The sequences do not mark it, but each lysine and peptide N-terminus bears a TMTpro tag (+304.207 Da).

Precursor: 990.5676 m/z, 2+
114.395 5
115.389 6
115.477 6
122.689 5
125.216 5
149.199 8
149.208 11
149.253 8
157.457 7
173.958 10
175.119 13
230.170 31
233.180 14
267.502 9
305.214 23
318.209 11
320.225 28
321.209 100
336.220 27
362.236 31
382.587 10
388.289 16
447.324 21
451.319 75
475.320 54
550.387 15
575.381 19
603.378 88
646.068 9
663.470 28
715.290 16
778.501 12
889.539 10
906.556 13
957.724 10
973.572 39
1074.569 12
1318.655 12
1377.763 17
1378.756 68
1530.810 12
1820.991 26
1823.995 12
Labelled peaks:
305.21	whole tag
362.24	b1
447.32	a2
451.32	y1
475.32	b2
550.39	y2
575.38	a3
603.38	b3
663.47	y3
778.50	y4
906.56	y5
1074.57	b8
1377.76	y10
Match: GLQPGTTDQDLVK
Estimated probability: 0.99
PTMs: only the fixed ones | Chemical formula: C74[13C]14H148N18[15N]4O28 | Explained intensity: 43% | Organism: Mus musculus | Observed mass: 1979.121 Da | Order taken from the database: P4-D8

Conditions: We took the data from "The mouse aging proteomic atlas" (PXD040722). The sample was prepared from Mus musculus. The sample: strain: C57BL/6J; genotype: wild type; mixed in run: ages 6, 15, 24 and 30 months. The enzyme used for digestion was trypsin. These spectra were measured on Orbitrap Fusion Lumos.